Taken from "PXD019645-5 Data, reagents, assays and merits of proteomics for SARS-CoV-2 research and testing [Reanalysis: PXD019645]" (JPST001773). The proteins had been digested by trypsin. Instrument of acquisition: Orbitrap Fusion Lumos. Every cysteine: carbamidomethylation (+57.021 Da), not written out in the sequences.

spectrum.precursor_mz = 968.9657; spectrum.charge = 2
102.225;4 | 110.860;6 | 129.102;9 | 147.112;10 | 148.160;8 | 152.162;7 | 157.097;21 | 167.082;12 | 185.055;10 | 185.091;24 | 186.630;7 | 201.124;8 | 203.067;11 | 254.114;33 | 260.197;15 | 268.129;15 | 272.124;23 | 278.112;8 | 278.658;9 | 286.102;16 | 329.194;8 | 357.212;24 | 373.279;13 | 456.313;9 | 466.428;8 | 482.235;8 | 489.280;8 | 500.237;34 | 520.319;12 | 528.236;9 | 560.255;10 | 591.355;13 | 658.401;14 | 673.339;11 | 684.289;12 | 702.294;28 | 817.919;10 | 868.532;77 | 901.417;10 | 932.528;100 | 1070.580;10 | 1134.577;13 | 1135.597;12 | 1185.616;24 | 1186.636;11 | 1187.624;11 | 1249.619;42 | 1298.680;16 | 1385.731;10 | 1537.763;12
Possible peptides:
- DSTPSSLDSDPLMAM(ox)LLK 0.99
PTMs: oxidation on M15 | Mass error: -0.0 ppm | Share of listed intensity explained: 58% | Bonds covered: 9 of 17 | Precursor neutral mass: 1935.917 Da | Residues the ladder does not order: D1-S2, T3-L7, S9-D10, P11-M13
Assigned peaks: 129.102 (y1-H2O), 147.112 (y1), 185.055 (b2-H2O), 203.067 (b2), 254.114 (internal PSS-H2O), 260.197 (y2), 272.124 (internal PSS), 286.102 (b3-H2O), 373.279 (y3), 500.237 (internal PSSLD), 520.319 (y4), 560.255 (internal PLMAM(ox)), 591.355 (y5), 673.339 (y12-NH3^2), 868.532 (y8-CH4SO), 932.528 (y8), 1134.577 (y10), 1185.616 (y11-CH4SO), 1249.619 (y11), 1385.731 (y13-CH4SO)